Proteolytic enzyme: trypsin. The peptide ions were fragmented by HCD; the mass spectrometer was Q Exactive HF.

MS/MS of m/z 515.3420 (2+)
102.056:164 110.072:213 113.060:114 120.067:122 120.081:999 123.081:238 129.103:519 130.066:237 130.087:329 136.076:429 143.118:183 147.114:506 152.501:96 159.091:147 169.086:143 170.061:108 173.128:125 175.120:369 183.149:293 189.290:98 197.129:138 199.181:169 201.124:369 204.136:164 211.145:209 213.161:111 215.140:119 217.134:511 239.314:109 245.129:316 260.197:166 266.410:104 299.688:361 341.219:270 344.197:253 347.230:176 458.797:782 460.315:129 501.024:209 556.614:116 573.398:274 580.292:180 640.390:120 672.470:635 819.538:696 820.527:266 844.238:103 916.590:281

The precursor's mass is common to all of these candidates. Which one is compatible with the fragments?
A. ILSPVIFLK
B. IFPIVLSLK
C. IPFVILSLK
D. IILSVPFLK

Result: C, IPFVILSLK. The counts of b and y ions that match are 4 for A, 7 for B, 10 for C and 4 for D.

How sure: 99%
Peak labels: {"y(1) +K": 147.114, "y(2) +L": 260.197, "y(3) +S": 347.230, "y(4) +L": 460.315, "y(5) +I": 573.398, "y(6) +V": 672.470, "y(7) +F": 819.538, "y(8) +P": 916.590, "y(8)^2": 458.797, "b(2) +IP": 211.145, "y(1)-H2O": 129.103, "y(1)-NH3": 130.087, "a(2)": 183.149, "internal LS-CO": 173.128, "internal LS": 201.124, "internal VI": 213.161, "internal PF-CO": 217.134, "internal PF": 245.129, "internal PFV": 344.197, "imm F": 120.081}